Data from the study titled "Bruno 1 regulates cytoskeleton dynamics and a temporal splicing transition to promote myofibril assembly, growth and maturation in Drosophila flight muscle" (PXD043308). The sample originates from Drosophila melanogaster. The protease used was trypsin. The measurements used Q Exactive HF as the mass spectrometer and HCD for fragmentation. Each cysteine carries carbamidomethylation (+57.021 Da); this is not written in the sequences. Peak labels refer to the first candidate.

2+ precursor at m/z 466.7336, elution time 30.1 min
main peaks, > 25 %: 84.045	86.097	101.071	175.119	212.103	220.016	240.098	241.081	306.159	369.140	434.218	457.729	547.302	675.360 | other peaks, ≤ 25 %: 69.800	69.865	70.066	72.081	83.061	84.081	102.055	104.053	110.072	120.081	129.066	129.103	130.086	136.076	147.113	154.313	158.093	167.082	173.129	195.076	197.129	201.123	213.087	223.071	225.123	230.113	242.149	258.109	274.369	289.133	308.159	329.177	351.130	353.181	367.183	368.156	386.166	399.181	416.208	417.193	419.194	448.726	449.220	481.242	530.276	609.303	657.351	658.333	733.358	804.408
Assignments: 84.045 [imm(E-H2O)]; 86.097 [imm(L/I)]; 101.071 [a1]; 102.055 [imm(E)]; 104.053 [imm(M)]; 158.093 [y1-NH3]; 175.119 [y1]; 230.113 [a2]; 240.098 [b2-H2O]; 241.081 [b2-NH3]; 242.149 [int QL]; 258.109 [b2]; 289.133 [y2-NH3]; 306.159 [y2]; 368.156 [b3-H2O]; 369.140 [b3-NH3]; 386.166 [b3]; 416.208 [y3-H2O]; 417.193 [y3-NH3]; 434.218 [y3]; 457.729 [p-H2O(2+)]; 481.242 [b4-H2O]; 530.276 [y4-NH3]; 547.302 [y4]; 609.303 [b5-H2O]; 658.333 [y5-NH3]; 675.360 [y5]; 804.408 [y6]
Call: QEQLQMR
How sure: 0.99
Close rivals: -
PTMs: none
Chemical formula: C37H65N13O13S
Error: -2.0 ppm
Matched intensity: 72%
Bonds covered: 6 of 6
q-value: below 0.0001
Protein match: Fat-body protein 1 (Fbp1, Q04691)
Position in protein: 783-789
Species: Drosophila melanogaster
Observed mass: 931.453 Da
Order not shown by the fragments: none